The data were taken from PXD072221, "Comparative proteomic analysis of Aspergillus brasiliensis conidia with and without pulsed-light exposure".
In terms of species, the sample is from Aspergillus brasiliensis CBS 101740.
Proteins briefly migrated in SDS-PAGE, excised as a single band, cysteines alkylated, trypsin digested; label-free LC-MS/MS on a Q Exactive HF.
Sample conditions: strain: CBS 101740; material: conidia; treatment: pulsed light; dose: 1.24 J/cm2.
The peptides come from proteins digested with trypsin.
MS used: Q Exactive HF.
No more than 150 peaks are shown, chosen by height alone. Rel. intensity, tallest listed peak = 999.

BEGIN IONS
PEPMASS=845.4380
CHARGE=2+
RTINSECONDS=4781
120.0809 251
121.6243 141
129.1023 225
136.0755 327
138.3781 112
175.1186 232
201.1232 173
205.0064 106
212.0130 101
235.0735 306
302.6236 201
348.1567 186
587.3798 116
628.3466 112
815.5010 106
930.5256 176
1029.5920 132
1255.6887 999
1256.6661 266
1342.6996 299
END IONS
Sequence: M[Oxidation]SLSPEVDLDSLIVR (99%)
Molecular formula: C72H124N18O26S; Monoisotopic mass: 1688.8655 Da; Error: -2.4 ppm; Share of listed intensity explained: 62%; Species: Aspergillus brasiliensis; Observed mass: 1688.861 Da; Order not fixed by the main ion series: M1-S2, P5-E6, L9-D10, S11-V14
Fragment assignments:
175.1186	y(1)
587.3798	y(5)
815.5010	y(7)
930.5256	y(8)
1029.5920	y(9)
1255.6887	y(11)
628.3466	y(11)(2+)
1342.6996	y(12)
235.0735	b(2)
348.1567	b(3)
201.1232	int. SL